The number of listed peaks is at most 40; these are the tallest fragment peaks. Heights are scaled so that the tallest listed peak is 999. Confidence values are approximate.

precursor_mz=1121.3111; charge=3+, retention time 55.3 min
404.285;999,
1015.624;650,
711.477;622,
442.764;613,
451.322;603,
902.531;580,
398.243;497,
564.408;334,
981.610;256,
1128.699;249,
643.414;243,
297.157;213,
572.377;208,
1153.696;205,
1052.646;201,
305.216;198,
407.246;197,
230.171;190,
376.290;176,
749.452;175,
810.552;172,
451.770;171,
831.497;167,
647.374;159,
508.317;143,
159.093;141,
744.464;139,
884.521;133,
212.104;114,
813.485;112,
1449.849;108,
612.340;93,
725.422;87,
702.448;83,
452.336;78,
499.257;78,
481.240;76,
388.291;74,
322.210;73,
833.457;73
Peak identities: 212.104 -> internal NP | 297.157 -> internal PAQ | 305.216 -> tag ion | 376.290 -> a_1 | 398.243 -> internal IGIN | 404.285 -> b_1 | 451.322 -> y_1 | 499.257 -> internal PAATSA | 564.408 -> y_2 | 572.377 -> b_3 | 643.414 -> b_4 | 711.477 -> y_3 | 725.422 -> y_11 2+ | 744.464 -> b_5 | 810.552 -> y_4 | 813.485 -> b_6-H2O | 831.497 -> b_6 | 884.521 -> b_7-H2O | 902.531 -> b_7 | 981.610 -> y_6 | 1015.624 -> b_8 | 1052.646 -> y_7 | 1128.699 -> b_9 | 1153.696 -> y_8 | 1449.849 -> y_11
Peptide: [+304.2071]-VPAATSAIITNDGIGINPAQTAGNVFLK[+304.2071] (near certain, 99%)
Calculated mass: 3360.8902 Da; Error: +6.3 ppm; Share of listed intensity explained: 76%; Cleavages seen: 16 of 27; Protein match: Ubiquitin-fold modifier 1 (Ufm1, P61961); Neutral mass: 3360.911 Da

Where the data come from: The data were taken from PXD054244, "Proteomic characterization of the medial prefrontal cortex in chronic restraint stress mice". The sample was sourced from Mus musculus. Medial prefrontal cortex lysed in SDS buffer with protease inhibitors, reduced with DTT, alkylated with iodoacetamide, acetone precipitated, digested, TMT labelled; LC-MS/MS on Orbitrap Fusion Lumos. Experimental condition: material: medial prefrontal cortex. Proteins were subjected to digestion with trypsin. MS used: Orbitrap Fusion Lumos.